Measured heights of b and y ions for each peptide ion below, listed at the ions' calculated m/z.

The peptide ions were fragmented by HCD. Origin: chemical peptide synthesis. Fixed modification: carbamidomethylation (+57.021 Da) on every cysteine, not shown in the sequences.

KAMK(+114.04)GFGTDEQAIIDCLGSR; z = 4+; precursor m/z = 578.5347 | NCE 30
Mz 175.119 Int 6 y1
Mz 200.139 Int 3 b2
Mz 262.151 Int 4 y2
Mz 296.647 Int 5 y5 2+
Mz 319.172 Int 49 y3
Mz 331.180 Int 9 b3
Mz 354.161 Int 3 y6 2+
Mz 410.703 Int 7 y7 2+
Mz 432.257 Int 29 y4
Mz 436.540 Int 2 b11 3+
Mz 460.219 Int 1 b12 3+
Mz 467.245 Int 2 y8 2+
Mz 468.242 Int 1 b8 2+
Mz 525.755 Int 6 b9 2+
Mz 573.318 Int 8 b4
Mz 590.277 Int 15 b10 2+
Mz 592.287 Int 48 y5
Mz 630.339 Int 3 b5
Mz 631.314 Int 2 y11 2+
Mz 654.306 Int 37 b11 2+
Mz 688.827 Int 2 y12 2+
Mz 689.825 Int 83 b12 2+
Mz 707.314 Int 100 y6
Mz 728.346 Int 2 y19 3+
Mz 746.367 Int 25 b13 2+
Mz 777.408 Int 10 b6
Mz 802.909 Int 4 b14 2+
Mz 820.398 Int 86 y7
Mz 834.429 Int 3 b7
Mz 860.422 Int 4 b15 2+
Mz 933.482 Int 10 y8
Mz 935.477 Int 5 b8
Mz 1004.519 Int 3 y9
Mz 1050.504 Int 4 b9
Mz 1179.546 Int 6 b10
Mz 1378.642 Int 3 b12

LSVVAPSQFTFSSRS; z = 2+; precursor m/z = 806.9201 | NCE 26
Mz 201.123 Int 7 b2
Mz 300.192 Int 18 b3
Mz 349.183 Int 2 y3
Mz 399.260 Int 17 b4
Mz 436.215 Int 5 y4
Mz 470.297 Int 12 b5
Mz 572.275 Int 31 y10 2+
Mz 583.283 Int 4 y5
Mz 607.794 Int 21 y11 2+
Mz 657.328 Int 2 y12 2+
Mz 684.331 Int 5 y6
Mz 706.862 Int 2 y13 2+
Mz 831.400 Int 6 y7
Mz 959.458 Int 2 y8
Mz 1046.490 Int 4 y9
Mz 1143.543 Int 100 y10
Mz 1214.580 Int 34 y11
Mz 1313.648 Int 10 y12
Mz 1412.717 Int 1 y13

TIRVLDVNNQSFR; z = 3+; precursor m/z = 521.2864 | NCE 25
Mz 175.119 Int 10 y1
Mz 215.139 Int 7 b2
Mz 269.143 Int 4 y4 2+
Mz 292.200 Int 4 b5 2+
Mz 322.187 Int 15 y2
Mz 326.164 Int 10 y5 2+
Mz 349.713 Int 21 b6 2+
Mz 371.240 Int 5 b3
Mz 383.186 Int 11 y6 2+
Mz 399.248 Int 9 b7 2+
Mz 409.219 Int 69 y3
Mz 432.720 Int 3 y7 2+
Mz 456.269 Int 10 b8 2+
Mz 470.309 Int 9 b4
Mz 513.291 Int 14 b9 2+
Mz 537.278 Int 40 y4
Mz 577.320 Int 8 b10 2+
Mz 583.393 Int 17 b5
Mz 620.836 Int 2 b11 2+
Mz 651.321 Int 54 y5
Mz 674.360 Int 9 y11 2+
Mz 698.420 Int 100 b6
Mz 765.364 Int 31 y6
Mz 797.488 Int 50 b7
Mz 864.432 Int 2 y7
Mz 911.531 Int 22 b8
Mz 979.459 Int 3 y8
Mz 1025.574 Int 4 b9